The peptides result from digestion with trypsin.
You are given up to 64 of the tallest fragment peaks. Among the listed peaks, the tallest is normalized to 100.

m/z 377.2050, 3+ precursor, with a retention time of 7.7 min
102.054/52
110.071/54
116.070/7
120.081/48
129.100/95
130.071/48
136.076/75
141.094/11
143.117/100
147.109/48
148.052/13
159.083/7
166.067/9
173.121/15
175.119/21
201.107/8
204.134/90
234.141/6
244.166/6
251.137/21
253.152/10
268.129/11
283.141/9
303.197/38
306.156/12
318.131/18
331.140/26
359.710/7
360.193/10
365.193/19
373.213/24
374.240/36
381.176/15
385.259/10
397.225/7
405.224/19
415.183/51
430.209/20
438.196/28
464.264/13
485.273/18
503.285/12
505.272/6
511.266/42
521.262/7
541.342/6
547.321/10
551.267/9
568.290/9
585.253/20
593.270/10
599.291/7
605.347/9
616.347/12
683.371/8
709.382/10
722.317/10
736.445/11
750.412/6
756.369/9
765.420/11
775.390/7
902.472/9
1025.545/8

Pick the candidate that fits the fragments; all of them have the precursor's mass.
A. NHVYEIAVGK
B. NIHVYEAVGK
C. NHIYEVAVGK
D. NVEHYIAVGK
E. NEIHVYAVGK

B, sequence NIHVYEAVGK.

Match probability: 0.99
Matched peaks: {"imm(E)": 102.054, "imm(H)": 110.071, "imm(Y)": 136.076, "y2": 204.134, "y3": 303.197, "b3": 365.193, "y4": 374.240, "b4": 464.264, "y5-H2O": 485.273, "y5": 503.285, "b6": 756.369, "y7": 765.420, "y8": 902.472}